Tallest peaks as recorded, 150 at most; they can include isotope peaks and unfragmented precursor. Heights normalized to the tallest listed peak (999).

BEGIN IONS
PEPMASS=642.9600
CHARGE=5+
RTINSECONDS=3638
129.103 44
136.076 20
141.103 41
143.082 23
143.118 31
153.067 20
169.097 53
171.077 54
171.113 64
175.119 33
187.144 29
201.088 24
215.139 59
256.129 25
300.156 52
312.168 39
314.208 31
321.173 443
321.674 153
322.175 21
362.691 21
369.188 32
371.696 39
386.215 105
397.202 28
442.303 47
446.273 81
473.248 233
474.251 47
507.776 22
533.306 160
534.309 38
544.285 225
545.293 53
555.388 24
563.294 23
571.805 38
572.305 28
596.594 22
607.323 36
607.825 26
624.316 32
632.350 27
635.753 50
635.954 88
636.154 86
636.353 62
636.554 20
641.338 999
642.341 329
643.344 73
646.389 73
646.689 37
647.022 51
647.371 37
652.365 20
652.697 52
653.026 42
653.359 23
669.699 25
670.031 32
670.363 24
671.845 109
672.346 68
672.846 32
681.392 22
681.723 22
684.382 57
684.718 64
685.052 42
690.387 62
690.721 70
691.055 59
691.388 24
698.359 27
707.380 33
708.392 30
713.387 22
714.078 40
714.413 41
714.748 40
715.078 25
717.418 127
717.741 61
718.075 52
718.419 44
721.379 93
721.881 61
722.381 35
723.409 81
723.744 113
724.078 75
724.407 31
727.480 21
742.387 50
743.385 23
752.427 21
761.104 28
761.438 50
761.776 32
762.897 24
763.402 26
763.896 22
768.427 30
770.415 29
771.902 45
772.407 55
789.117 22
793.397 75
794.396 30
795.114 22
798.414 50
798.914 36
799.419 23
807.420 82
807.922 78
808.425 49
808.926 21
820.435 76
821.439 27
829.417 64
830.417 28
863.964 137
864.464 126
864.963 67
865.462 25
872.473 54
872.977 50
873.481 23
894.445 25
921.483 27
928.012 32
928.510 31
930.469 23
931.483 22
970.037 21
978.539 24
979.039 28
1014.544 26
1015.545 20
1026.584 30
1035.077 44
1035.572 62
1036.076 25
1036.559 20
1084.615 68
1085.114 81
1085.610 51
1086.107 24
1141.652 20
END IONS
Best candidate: EARGKIDMLQAEVTALKTLVITSTPASPNR (99%)
Modified residues: none
Molecular formula: C138H240N40O45S
Monoisotopic mass: 3209.7442 Da
Error: +6.0 ppm
Protein's organism: Homo sapiens
Fragment ions:
141.103  int(PA-CO)
169.097  int(PA)
175.119  y1
187.144  int(TL-CO)
201.088  b2
215.139  int(TL)
256.129  int(PAS)
300.156  int(AEV)
312.168  y6-H2O²⁺
314.208  int(TLV)
321.173  y6²⁺
321.674  y6²⁺ 13C
322.175  y6²⁺ 13C2
362.691  y7-H2O²⁺
369.188  y3-NH3
371.696  y7²⁺
386.215  y3
442.303  int(KTLV)
473.248  y4
474.251  y4 13C
507.776  b9²⁺
544.285  y5
545.293  y5 13C
563.294  b10-NH3²⁺
571.805  b10²⁺
572.305  b10²⁺ 13C
607.323  b11²⁺
607.825  b11²⁺ 13C
624.316  y6-NH3
641.338  y6
642.341  y6 13C
643.344  y6 13C2
652.697  b18³⁺
653.026  b18³⁺ 13C
653.359  b18³⁺ 13C2
671.845  b12²⁺
672.346  b12²⁺ 13C
672.846  b12²⁺ 13C2
690.387  b19³⁺
690.721  b19³⁺ 13C
691.055  b19³⁺ 13C2
691.388  b19³⁺ 13C3
721.379  b13²⁺
721.881  b13²⁺ 13C
722.381  b13²⁺ 13C2
723.409  b20³⁺
723.744  b20³⁺ 13C
724.078  b20³⁺ 13C2
724.407  b20³⁺ 13C3
742.387  y7
743.385  y7 13C
761.104  b21³⁺
761.438  b21³⁺ 13C
761.776  b21³⁺ 13C2
762.897  b14-H2O²⁺
763.402  b14-H2O²⁺ 13C
763.896  b14-H2O²⁺ 13C2
770.415  b7
771.902  b14²⁺
772.407  b14²⁺ 13C
798.414  b15-H2O²⁺
798.914  b15-H2O²⁺ 13C
799.419  b15-H2O²⁺ 13C2
807.420  b15²⁺
807.922  b15²⁺ 13C
808.425  b15²⁺ 13C2
808.926  b15²⁺ 13C3
829.417  y8
830.417  y8 13C
863.964  b16²⁺
864.464  b16²⁺ 13C
864.963  b16²⁺ 13C2
865.462  b16²⁺ 13C3
928.012  b17²⁺
928.510  b17²⁺ 13C
930.469  y9
978.539  b18²⁺
979.039  b18²⁺ 13C
1014.544  b9
1015.545  b9 13C
1035.077  b19²⁺
1035.572  b19²⁺ 13C
1036.076  b19²⁺ 13C2
1084.615  b20²⁺
1085.114  b20²⁺ 13C
1085.610  b20²⁺ 13C2
1086.107  b20²⁺ 13C3

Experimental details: The sample originates from Homo sapiens. Digestion protease: trypsin. How were the ions fragmented? By HCD.